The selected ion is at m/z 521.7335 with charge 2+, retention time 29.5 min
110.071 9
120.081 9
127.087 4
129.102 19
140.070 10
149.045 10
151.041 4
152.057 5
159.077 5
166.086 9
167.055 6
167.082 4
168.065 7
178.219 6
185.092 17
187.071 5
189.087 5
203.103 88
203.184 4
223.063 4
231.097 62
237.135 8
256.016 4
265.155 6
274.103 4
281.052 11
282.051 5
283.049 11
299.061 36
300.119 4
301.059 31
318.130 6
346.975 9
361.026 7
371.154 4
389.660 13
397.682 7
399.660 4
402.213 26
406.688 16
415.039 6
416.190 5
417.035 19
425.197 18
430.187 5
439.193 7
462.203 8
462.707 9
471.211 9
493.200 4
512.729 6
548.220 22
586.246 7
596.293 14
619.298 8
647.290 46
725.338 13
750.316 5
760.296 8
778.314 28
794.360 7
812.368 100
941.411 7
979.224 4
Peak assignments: 166.086 [y1], 265.155 [y2], 402.213 [y3], 596.293 [y5], 725.338 [y6], 812.368 [y7], 406.688 [y7(2+)], 941.411 [y8], 471.211 [y8(2+)], 231.097 [b2], 318.130 [b3], 778.314 [b7], 389.660 [b7(2+)], 439.193 [b8(2+)], 794.360 [y7-18], 397.682 [y7-18(2+)], 462.203 [y8-18(2+)], 300.119 [b3-18], 760.296 [b7-18], 430.187 [b8-18(2+)], 203.103 [a2], 750.316 [a7], 512.729 [p-18(2+)], 159.077 [internal EG-28], 187.071 [internal EG], 237.135 [internal HV], 274.103 [internal SEG], 110.071 [immonium H], 120.081 [immonium F], 462.707 [y8-18(2+)+i]
Call: TESEGHHVF, almost certain
Modifications: none | Elemental formula: C45H63N13O16 | Calculated mass: 1041.4516 Da | Error: +0.8 ppm | Share of listed intensity explained: 58% | Cleavages seen: 7 of 8 | Protein's organism: Homo sapiens

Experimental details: The sample originates from Homo sapiens. Experimental condition: extract: HLA-I bound peptides (immunoprecipitation). Digestion protocol: none (no protease). Spectra from Orbitrap Fusion Lumos, fragmentation method HCD.